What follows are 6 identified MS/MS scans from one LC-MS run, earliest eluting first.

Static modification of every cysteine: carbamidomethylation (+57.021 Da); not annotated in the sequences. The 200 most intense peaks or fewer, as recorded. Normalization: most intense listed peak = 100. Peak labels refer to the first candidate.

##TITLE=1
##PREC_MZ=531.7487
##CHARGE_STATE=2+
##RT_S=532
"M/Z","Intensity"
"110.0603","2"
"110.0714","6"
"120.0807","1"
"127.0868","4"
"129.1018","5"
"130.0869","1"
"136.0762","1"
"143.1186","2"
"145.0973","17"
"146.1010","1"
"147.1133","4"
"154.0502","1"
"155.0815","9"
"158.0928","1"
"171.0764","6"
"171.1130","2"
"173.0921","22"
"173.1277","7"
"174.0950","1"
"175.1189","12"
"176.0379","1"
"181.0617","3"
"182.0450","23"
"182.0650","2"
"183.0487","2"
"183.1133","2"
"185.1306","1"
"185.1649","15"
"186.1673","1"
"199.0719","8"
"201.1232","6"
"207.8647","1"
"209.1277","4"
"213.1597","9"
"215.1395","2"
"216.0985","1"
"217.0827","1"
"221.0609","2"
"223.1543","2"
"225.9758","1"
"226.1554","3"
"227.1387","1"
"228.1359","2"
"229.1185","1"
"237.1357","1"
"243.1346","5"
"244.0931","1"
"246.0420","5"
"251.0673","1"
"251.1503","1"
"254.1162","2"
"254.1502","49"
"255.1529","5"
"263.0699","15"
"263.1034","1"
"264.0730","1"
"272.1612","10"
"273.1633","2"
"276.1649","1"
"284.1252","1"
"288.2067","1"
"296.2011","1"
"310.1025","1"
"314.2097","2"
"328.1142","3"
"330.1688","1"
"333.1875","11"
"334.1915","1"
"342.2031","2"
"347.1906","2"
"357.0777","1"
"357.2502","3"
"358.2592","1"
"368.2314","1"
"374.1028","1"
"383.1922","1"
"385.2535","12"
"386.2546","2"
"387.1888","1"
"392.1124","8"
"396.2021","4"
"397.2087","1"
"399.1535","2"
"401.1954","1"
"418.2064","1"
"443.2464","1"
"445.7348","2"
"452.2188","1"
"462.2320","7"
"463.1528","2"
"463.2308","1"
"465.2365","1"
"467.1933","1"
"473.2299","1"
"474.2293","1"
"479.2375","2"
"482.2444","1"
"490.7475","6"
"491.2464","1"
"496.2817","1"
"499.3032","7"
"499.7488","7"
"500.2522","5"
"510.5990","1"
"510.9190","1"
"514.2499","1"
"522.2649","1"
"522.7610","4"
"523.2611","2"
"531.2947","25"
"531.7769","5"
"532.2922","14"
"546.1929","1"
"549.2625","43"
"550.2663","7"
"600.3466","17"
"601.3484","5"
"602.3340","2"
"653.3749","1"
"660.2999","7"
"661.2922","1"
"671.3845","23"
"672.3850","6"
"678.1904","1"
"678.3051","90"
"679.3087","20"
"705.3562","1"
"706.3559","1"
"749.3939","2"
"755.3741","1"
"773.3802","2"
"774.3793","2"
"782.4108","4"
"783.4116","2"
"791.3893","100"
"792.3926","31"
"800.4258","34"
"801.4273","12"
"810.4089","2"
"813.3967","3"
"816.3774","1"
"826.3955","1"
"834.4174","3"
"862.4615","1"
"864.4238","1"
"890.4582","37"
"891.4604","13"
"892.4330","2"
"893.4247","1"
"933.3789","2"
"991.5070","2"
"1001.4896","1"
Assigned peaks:
- y1+ +R, 175.12
- y2+ +I, 288.21
- y3+ +P, 385.25
- y4+ +N, 499.30
- y5+ +T, 600.35
- y6+ +A, 671.38
- y7+ +E, 800.43
- b2+ +DM[Oxidation], 263.07
- b3+ +E, 392.11
- b4+ +A, 463.15
- y1-NH3+, 158.09
- y3-NH3+, 368.23
- y6-H2O+, 653.37
- y7-H2O+, 782.41
- b2-CH4SO+, 199.07
- b3-CH4SO+, 328.11
- b3-H2O+, 374.10
- b4-CH4SO+, 399.15
- p-CH4SO++, 499.75
- b2+ iso1, 264.07
- y3+ iso1, 386.25
- p-CH4SO++ iso1, 500.25
- y5+ iso1, 601.35
- y6+ iso1, 672.39
- y7-H2O+ iso1, 783.41
- y7+ iso1, 801.43
Putative IDs:
1. DM[Oxidation]EATNPIR - 99%
Mass error: +1.6 ppm; Cleavages seen: 7 of 8
Probably mixed in: ATVLESEGTR, charge 2, m/z 531.77; its peaks: b2+ 173.09, b3+ 272.16, y2+ 276.16, y3+ 333.19, y4+ 462.23, y5+ 549.26, y6+ 678.31, y7+ 791.39, y8+ 890.46, y9+ 991.51

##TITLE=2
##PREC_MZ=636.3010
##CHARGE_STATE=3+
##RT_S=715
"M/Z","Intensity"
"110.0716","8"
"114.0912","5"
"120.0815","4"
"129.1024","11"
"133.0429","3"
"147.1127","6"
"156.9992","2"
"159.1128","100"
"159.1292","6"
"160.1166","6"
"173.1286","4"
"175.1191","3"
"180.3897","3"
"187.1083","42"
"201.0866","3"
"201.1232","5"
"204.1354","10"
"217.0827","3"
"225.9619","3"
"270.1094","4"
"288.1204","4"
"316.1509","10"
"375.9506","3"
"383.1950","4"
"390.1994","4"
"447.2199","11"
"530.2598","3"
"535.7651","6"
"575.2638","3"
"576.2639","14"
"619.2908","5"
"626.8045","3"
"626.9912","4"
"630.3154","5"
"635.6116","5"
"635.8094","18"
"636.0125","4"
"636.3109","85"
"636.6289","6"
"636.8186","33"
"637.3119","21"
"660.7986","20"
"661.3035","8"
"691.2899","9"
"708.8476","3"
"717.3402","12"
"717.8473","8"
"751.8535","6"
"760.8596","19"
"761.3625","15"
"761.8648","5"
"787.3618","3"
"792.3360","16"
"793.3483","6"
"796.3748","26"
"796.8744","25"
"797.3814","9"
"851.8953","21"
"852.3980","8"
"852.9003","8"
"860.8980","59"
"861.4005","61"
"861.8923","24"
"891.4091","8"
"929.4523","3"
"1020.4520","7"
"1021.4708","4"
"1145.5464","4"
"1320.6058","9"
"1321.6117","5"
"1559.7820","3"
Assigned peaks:
- y1+ +K, 147.11
- y2+ +G, 204.14
- y4+ +GE, 390.20
- y5+ +G, 447.22
- y6+ +E, 576.26
- y7+ +D, 691.29
- y8+ +T, 792.34
- y9+ +V, 891.41
- y10+ +E, 1020.45
- y13+ +GDK, 1320.61
- y13++, 660.80
- y14++ +I, 717.34
- y15++ +S, 760.86
- y16++ +A, 796.37
- y17++ +E, 860.90
- b2+ +SV, 187.11
- b3+ +E, 316.15
- y1-H2O+, 129.10
- y15-H2O++, 751.85
- y16-H2O++, 787.36
- y17-H2O++, 851.90
- a2+, 159.11
- internal SI-CO, 173.13
- internal EA, 201.09
- internal SI, 201.12
- internal TD, 217.08
- internal EAS-H2O, 270.11
- internal EAS, 288.12
- a2+ iso1, 160.12
- y13++ iso1, 661.30
- y14++ iso1, 717.85
- y15++ iso1, 761.36
- y15++ iso2, 761.86
- y16++ iso1, 796.87
- y16++ iso2, 797.38
- y17-H2O++ iso1, 852.40
- y17-H2O++ iso2, 852.90
- y17++ iso1, 861.40
- y13+ iso1, 1321.61
Putative IDs:
1. SVEASIGDKEVTDEGGEGK - 99%
Mass error: +0.4 ppm; Cleavages seen: 14 of 18

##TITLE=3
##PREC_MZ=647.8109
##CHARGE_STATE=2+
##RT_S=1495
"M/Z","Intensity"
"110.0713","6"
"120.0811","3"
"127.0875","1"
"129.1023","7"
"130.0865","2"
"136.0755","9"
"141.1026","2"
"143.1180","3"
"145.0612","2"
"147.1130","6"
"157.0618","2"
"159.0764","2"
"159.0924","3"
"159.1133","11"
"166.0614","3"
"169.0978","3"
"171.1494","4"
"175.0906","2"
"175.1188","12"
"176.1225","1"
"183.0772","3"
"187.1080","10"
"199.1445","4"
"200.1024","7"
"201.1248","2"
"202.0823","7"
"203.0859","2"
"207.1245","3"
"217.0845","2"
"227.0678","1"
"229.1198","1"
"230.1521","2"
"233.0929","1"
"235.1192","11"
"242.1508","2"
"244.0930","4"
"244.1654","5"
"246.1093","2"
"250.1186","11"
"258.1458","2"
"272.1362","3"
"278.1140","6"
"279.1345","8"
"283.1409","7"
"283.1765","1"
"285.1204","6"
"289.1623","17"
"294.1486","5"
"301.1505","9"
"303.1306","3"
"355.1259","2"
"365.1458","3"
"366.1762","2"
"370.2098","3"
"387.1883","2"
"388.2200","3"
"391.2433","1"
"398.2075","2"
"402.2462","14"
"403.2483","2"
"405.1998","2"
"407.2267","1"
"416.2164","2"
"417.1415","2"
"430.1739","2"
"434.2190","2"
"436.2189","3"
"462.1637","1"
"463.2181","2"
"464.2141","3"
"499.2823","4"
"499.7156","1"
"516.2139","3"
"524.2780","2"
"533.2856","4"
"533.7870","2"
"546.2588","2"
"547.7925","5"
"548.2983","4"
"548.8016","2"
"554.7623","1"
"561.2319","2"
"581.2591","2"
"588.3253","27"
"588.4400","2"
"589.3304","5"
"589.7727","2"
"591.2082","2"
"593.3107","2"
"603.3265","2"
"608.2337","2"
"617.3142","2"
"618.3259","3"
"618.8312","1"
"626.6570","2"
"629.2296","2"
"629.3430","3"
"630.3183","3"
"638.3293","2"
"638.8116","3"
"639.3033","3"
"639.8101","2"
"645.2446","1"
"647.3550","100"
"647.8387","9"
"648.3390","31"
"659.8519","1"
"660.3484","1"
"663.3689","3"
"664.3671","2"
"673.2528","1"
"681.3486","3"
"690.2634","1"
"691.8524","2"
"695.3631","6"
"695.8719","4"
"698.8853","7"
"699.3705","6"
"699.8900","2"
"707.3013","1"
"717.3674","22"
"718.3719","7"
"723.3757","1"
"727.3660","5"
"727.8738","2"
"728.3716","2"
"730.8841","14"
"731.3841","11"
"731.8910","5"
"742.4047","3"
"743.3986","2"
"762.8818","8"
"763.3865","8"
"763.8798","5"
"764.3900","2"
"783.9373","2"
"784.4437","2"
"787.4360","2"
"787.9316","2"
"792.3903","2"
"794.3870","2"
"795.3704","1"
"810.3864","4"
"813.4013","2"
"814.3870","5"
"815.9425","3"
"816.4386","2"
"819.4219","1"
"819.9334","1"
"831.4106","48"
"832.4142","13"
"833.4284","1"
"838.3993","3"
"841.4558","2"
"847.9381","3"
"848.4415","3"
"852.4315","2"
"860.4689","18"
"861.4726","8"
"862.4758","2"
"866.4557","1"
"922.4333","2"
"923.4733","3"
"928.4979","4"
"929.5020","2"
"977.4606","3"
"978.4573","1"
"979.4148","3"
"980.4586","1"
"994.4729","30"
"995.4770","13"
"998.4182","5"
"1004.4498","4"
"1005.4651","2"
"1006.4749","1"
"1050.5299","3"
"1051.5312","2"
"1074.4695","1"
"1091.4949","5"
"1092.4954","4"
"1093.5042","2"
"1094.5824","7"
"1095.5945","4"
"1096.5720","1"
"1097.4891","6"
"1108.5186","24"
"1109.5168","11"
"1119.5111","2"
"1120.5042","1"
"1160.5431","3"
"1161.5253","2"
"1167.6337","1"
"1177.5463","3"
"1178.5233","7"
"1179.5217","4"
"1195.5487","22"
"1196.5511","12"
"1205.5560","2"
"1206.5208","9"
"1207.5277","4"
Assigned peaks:
- y1+ +R, 175.12
- y2+ +N, 289.16
- y3+ +I, 402.25
- y4+ +W, 588.33
- y5+ +E, 717.37
- y6+ +N, 831.41
- y7+ +Y, 994.47
- y8+ +N, 1108.52
- y8++, 554.76
- y9+ +S, 1195.55
- b2+ +VS, 187.11
- b3+ +N, 301.15
- b4+ +Y, 464.21
- b6+ +NE, 707.30
- y2-NH3+, 272.14
- y6-H2O+, 813.40
- y6-NH3+, 814.39
- y8-NH3+, 1091.49
- y9-H2O+, 1177.55
- y9-NH3+, 1178.52
- b2-H2O+, 169.10
- b3-H2O+, 283.14
- b5-NH3+, 561.23
- a2+, 159.11
- a4+, 436.22
- p-H2O++, 638.81
- p-NH3++, 639.30
- internal SN, 202.08
- internal NE, 244.09
- internal NY-CO, 250.12
- internal NY, 278.11
- internal SNY, 365.15
- internal NEW, 430.17
- imm Y, 136.08
- imm W, 159.09
- y1+ iso1, 176.12
- internal SN iso1, 203.09
- y3+ iso1, 403.25
- y4+ iso1, 589.33
- p-NH3++ iso1, 639.81
- y5+ iso1, 718.37
- y6+ iso1, 832.41
- y7+ iso1, 995.48
- y8-NH3+ iso1, 1092.50
- y8-NH3+ iso2, 1093.50
- y8+ iso1, 1109.52
- y9-NH3+ iso1, 1179.52
- y9+ iso1, 1196.55
Putative IDs:
1. VSNYNEWINR - 99%
Mass error: -2.3 ppm; Cleavages seen: 9 of 9; From protein: Vitamin K-dependent protein C (proca, A0A8D3D1Q5); Protein's organism: Scophthalmus maximus
Probably mixed in: EDQLEYIEEK, charge 2, m/z 648.30; its peaks: y1+ 147.11, y3+ 405.20, y5+ 681.35, y6+ 810.39, y7+ 923.47, y8+ 1051.53

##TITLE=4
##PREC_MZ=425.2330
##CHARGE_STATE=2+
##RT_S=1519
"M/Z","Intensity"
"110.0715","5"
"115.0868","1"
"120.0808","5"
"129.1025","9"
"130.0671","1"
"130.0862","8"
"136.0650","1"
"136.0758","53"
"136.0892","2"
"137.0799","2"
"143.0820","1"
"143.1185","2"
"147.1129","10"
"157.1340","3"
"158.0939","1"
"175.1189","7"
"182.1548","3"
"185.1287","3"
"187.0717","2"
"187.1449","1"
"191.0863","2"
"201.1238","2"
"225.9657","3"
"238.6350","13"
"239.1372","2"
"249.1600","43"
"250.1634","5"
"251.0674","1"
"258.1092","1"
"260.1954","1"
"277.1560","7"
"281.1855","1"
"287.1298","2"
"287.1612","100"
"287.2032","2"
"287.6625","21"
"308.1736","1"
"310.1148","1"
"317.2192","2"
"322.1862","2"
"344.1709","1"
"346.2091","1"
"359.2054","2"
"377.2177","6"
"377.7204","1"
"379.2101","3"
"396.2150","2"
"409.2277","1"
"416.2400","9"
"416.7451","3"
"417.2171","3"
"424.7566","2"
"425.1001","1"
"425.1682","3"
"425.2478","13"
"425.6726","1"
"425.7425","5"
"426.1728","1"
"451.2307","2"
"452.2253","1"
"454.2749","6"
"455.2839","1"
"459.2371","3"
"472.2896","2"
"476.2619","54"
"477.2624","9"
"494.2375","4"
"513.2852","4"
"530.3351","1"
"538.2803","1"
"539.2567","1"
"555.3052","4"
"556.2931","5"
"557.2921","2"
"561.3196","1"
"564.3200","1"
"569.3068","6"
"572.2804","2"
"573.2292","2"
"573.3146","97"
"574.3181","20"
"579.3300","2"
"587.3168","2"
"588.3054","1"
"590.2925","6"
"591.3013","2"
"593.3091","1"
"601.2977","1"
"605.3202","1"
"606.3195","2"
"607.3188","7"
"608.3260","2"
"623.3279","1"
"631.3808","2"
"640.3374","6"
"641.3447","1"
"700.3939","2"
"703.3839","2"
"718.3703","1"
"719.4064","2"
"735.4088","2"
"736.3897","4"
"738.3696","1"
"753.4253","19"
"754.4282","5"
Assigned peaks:
- y1+ +R, 175.12
- y2+ +F, 322.19
- y3+ +G, 379.21
- y4+ +P, 476.26
- y4++, 238.64
- y5+ +P, 573.31
- y5++, 287.16
- b2+ +LY, 277.16
- y1-NH3+, 158.09
- y4-NH3+, 459.24
- y5-NH3+, 556.29
- a2+, 249.16
- a3+, 346.21
- imm F, 120.08
- imm Y, 136.08
- imm Y iso1, 137.08
- y4++ iso1, 239.14
- a2+ iso1, 250.16
- y5++ iso1, 287.66
- y4+ iso1, 477.26
- y5-NH3+ iso1, 557.29
- y5+ iso1, 574.32
Putative IDs:
1. LYPPGFR - 99%
Mass error: -3.6 ppm; Cleavages seen: 5 of 6

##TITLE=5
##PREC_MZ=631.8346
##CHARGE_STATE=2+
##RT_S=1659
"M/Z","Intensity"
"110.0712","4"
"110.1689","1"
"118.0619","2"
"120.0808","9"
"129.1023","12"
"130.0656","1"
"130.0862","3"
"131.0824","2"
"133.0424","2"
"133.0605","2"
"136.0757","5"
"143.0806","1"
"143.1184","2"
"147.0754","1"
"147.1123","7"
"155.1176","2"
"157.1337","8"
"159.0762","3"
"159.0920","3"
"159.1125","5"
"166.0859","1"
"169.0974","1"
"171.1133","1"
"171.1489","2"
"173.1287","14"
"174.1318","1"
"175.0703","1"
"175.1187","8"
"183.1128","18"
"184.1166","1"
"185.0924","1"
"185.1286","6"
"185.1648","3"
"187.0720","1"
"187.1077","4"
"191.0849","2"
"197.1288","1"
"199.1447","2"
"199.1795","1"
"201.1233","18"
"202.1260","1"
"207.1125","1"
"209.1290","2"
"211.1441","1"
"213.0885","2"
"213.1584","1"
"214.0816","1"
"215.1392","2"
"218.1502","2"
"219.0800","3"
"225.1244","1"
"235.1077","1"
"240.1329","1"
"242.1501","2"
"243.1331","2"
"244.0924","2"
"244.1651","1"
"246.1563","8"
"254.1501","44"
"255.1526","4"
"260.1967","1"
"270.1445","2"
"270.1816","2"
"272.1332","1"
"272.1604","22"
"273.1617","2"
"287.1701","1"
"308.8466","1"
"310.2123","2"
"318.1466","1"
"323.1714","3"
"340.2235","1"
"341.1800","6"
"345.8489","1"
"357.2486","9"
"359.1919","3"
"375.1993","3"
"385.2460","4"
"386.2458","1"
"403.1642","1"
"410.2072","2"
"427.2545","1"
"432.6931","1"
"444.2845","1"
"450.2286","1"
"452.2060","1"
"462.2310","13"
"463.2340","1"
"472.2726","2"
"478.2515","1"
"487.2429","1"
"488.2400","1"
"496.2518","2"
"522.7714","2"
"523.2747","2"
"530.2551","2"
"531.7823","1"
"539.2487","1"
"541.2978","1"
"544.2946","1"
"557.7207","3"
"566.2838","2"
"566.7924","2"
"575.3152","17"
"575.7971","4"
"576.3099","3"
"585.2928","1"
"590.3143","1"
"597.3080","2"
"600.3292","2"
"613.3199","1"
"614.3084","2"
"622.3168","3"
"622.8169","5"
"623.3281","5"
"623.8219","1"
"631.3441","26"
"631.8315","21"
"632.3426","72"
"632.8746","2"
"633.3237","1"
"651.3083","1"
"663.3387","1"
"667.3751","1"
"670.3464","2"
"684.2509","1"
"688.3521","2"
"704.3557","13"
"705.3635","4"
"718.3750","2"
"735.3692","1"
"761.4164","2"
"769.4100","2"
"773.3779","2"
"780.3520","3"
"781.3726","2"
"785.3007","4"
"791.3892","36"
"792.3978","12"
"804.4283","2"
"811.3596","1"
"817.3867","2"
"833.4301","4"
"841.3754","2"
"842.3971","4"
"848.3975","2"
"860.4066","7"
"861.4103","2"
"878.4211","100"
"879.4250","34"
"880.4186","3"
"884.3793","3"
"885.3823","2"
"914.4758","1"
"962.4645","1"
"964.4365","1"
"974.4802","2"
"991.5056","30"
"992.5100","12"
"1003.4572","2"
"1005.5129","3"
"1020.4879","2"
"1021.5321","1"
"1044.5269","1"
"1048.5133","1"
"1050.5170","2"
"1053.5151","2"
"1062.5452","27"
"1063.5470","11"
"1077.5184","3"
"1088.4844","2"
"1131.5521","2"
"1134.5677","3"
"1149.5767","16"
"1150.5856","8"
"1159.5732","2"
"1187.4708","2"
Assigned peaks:
- y1+ +R, 175.12
- y2+ +A, 246.16
- y3+ +E, 375.20
- y4+ +S, 462.23
- y5+ +L, 575.32
- y6+ +E, 704.36
- y7+ +S, 791.39
- y8+ +S, 878.42
- y9+ +L, 991.51
- y9++, 496.25
- y10+ +A, 1062.55
- y11+ +S, 1149.58
- b2+ +LS, 201.12
- b3+ +A, 272.16
- b4+ +L, 385.25
- b5+ +S, 472.27
- b7+ +SE, 688.35
- y7-H2O+, 773.38
- y8-H2O+, 860.41
- y9-NH3+, 974.48
- y10-H2O+, 1044.53
- y10-H2O++, 522.77
- y11-H2O++, 566.28
- b2-H2O+, 183.11
- b3-H2O+, 254.15
- b6-H2O+, 541.30
- b7-H2O+, 670.35
- a2+, 173.13
- a3+, 244.17
- a4+, 357.25
- a5+, 444.28
- p++, 631.83
- internal SA-CO, 131.08
- internal SS-CO, 147.08
- internal AL-CO, 157.13
- internal SA, 159.08
- internal SS, 175.07
- internal AL, 185.13
- internal EL-CO, 215.14
- internal EL-H2O, 225.12
- internal EL, 243.13
- internal SALS, 359.19
- a2+ iso1, 174.13
- b2-H2O+ iso1, 184.12
- b2+ iso1, 202.13
- b3-H2O+ iso1, 255.15
- b3+ iso1, 273.16
- b4+ iso1, 386.25
- y4+ iso1, 463.23
- y6+ iso1, 705.36
- y7+ iso1, 792.40
- y8-H2O+ iso1, 861.41
- y8+ iso1, 879.43
- y9+ iso1, 992.51
- y10+ iso1, 1063.55
- y11+ iso1, 1150.59
Putative IDs:
1. LSALSSELSEAR - 99%
Mass error: +2.6 ppm; Cleavages seen: 11 of 11

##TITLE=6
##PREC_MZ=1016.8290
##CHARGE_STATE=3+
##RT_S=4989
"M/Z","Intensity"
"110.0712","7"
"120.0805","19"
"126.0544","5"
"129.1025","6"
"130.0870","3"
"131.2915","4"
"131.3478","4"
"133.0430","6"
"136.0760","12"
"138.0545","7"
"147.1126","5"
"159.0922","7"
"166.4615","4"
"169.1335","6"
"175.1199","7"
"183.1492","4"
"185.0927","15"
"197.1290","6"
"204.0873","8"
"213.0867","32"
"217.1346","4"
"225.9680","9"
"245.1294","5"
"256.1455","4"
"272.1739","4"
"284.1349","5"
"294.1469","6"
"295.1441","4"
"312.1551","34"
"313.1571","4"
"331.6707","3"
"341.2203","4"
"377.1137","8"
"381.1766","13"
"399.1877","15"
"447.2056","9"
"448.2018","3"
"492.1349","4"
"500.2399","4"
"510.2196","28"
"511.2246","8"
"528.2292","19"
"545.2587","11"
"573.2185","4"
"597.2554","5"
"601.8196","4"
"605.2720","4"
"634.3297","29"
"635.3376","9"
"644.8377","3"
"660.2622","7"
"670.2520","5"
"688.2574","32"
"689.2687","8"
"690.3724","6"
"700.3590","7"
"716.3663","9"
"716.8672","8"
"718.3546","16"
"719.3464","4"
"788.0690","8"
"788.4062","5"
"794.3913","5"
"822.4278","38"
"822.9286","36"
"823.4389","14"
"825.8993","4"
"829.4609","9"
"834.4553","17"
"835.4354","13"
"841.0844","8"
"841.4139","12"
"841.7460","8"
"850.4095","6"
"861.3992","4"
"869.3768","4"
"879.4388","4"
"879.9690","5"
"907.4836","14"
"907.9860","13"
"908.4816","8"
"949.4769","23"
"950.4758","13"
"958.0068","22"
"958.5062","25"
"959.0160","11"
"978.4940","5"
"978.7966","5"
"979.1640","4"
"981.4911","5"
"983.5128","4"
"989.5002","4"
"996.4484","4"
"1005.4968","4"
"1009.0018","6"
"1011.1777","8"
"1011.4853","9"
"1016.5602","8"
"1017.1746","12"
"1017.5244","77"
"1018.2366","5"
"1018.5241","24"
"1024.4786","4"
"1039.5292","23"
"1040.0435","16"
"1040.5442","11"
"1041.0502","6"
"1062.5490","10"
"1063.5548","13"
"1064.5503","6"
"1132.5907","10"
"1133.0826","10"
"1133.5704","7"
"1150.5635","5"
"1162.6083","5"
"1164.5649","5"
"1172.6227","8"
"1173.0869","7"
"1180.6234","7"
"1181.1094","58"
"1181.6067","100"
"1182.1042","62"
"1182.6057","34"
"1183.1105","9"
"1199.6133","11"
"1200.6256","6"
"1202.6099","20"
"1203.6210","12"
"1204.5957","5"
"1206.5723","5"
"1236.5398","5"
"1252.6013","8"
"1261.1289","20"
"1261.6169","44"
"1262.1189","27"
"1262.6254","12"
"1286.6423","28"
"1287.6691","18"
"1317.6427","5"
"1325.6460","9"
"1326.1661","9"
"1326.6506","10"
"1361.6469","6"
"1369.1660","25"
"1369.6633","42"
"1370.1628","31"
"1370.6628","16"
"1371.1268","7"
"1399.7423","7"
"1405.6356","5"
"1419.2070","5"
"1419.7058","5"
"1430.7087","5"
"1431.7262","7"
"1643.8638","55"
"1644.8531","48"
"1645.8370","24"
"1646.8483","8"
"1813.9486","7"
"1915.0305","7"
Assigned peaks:
- y1+ +R, 175.12
- y5+, 634.33
- y7+ +SL, 834.46
- y8+ +D, 949.48
- y9+ +L, 1062.55
- y10+ +H, 1199.61
- y11+ +S, 1286.64
- y12+ +I, 1399.74
- y12++, 700.36
- y14+ +PF, 1643.86
- y14++, 822.43
- y16+ +GL, 1813.95
- y16++, 907.48
- y17+ +T, 1915.03
- y17++, 958.01
- y18++ +Y, 1039.53
- y19++ +W, 1132.59
- y20++ +P, 1181.11
- y21++ +C, 1261.13
- y22++ +E, 1325.65
- y23++ +S, 1369.17
- b2+ +DP, 213.09
- b3+ +V, 312.16
- b4+ +S, 399.19
- b5+ +E, 528.23
- b6+ +C, 688.26
- b12+, 1405.64
- y10-H2O+, 1181.61
- y21-NH3++, 1252.60
- b3-H2O+, 294.15
- b4-H2O+, 381.18
- b5-H2O+, 510.22
- b6-H2O+, 670.25
- a2+, 185.09
- a6+, 660.26
- internal PV-CO, 169.13
- internal PV, 197.13
- internal PF-CO, 217.13
- internal PF, 245.13
- internal SEC, 377.11
- internal PWY, 447.21
- internal PWYTG, 605.27
- internal PWYTGL, 718.35
- imm H, 110.07
- imm F, 120.08
- imm C(cam), 133.04
- imm Y, 136.08
- imm W, 159.09
- b3+ iso1, 313.16
- b5-H2O+ iso1, 511.22
- y5+ iso1, 635.34
- y14++ iso1, 822.93
- y16++ iso1, 907.99
- y16++ iso2, 908.48
- y8+ iso1, 950.48
- y17++ iso1, 958.51
- y17++ iso2, 959.02
- y9+ iso1, 1063.55
- y9+ iso2, 1064.55
- y19++ iso1, 1133.08
- y10-H2O+ iso1, 1182.61
- y10+ iso1, 1200.63
- y23++ iso1, 1369.66
- y23++ iso2, 1370.16
- y23++ iso3, 1370.66
- y14+ iso1, 1644.85
Putative IDs:
1. DPVSECPWYTGLPFISHLDSLPNFTR - 99%
Mass error: +5.4 ppm; Cleavages seen: 18 of 25

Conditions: Sample species: Scophthalmus maximus. Conditions of this sample: material: liver lipid droplets; time: 48 hours post-injection; treatment: PBS injection (control). Cleaved with trypsin. Fragmentation by HCD; spectra measured on Q Exactive HF.